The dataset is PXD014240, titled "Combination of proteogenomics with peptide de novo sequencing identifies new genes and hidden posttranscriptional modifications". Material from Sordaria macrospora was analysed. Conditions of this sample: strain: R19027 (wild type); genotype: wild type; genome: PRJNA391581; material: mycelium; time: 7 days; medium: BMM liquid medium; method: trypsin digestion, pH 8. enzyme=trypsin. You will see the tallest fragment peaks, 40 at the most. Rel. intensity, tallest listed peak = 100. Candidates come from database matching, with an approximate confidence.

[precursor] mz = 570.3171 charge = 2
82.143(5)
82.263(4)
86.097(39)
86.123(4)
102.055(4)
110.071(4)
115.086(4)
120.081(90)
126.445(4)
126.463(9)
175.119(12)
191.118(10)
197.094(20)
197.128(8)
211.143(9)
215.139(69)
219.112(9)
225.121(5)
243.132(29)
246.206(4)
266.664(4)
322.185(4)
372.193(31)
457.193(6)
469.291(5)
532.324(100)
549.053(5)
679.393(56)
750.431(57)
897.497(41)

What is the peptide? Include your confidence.
ELFAFPLFR, probability 0.99

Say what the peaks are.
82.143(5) [?]
82.263(4) [?]
86.097(39) [imm. L/I]
86.123(4) [?]
102.055(4) [a1+]
110.071(4) [?]
115.086(4) [?]
120.081(90) [imm. F]
126.445(4) [?]
126.463(9) [?]
175.119(12) [y1+]
191.118(10) [internal-FA-CO]
197.094(20) [?]
197.128(8) [?]
211.143(9) [internal-PL]
215.139(69) [a2+]
219.112(9) [internal-FA]
225.121(5) [b2-H2O+]
243.132(29) [b2+]
246.206(4) [?]
266.664(4) [y4++]
322.185(4) [y2+]
372.193(31) [b3-H2O+]
457.193(6) [?]
469.291(5) [?]
532.324(100) [y4+]
549.053(5) [?]
679.393(56) [y5+]
750.431(57) [y6+]
897.497(41) [y7+]

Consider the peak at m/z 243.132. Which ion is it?
Identity of m/z 243.132: b2+ - the first 2 residues (EL), charge 1+.